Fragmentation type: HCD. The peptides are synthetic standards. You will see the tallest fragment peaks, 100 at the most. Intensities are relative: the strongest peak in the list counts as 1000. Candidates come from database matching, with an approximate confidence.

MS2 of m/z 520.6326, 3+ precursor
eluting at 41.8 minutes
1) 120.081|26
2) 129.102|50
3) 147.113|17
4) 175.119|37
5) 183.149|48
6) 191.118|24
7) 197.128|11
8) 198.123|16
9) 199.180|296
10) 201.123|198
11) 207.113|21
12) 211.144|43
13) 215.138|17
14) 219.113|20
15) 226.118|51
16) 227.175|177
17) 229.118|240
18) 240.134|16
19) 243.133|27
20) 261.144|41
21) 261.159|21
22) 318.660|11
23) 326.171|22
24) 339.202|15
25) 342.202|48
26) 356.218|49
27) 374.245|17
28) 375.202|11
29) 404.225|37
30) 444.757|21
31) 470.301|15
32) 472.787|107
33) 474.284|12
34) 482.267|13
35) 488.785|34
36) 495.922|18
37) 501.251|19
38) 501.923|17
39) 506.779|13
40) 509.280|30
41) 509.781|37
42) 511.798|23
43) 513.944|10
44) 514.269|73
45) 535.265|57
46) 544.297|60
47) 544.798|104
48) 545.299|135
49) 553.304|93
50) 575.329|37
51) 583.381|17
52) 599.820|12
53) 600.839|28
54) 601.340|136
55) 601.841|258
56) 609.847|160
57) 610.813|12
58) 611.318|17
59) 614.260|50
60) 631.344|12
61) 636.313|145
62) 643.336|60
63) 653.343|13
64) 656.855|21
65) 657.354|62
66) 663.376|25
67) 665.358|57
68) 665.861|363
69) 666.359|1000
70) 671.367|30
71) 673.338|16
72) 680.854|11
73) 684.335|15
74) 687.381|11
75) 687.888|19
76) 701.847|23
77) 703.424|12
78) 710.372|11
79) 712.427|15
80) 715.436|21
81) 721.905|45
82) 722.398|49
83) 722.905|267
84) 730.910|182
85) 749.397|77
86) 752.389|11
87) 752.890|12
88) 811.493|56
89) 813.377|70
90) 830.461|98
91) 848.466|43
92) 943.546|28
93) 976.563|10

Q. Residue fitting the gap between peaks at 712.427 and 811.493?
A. Observed 99.066, residue mass 99.068, matched to valine (V).

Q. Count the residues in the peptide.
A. 13 amino acid residues.

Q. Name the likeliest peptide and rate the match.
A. VELIEKVITMQTR
Confidence in the match: 0.99

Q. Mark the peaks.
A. b2 (229.12), a2 (201.12), y12++ (730.91), y10++ (609.85), y5 (636.31), y10-NH3++ (601.34), y9-NH3++ 13C (545.30), y9-NH3++ (544.80), y7-H2O (830.46), y9++ (553.30), y6 (749.40), y9-H2O++ (544.30), y4 (535.27), b7 (811.49), ELI internal (356.22), y12-NH3++ (722.40), b3 (342.20), y12-H2O++ (721.91), y7 (848.47), y3 (404.23), y1 (175.12), y8++ (488.79), y10-H2O++ (600.84), b6 (712.43), IEKV internal (470.30), y6++ (375.20), y5++ (318.66), y8 (976.56)

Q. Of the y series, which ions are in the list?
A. y1, y3, y4, y5, y6, y7, y8, y9, y10 and y12.

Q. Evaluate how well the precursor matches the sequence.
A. The computed m/z is 520.6324; the error is therefore +0.5 ppm.

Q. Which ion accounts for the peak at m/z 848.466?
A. It is y7 at m/z 848.466: the last 7 residues (VITMQTR), charge 1+.

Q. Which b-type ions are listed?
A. b2, b3, b6 and b7.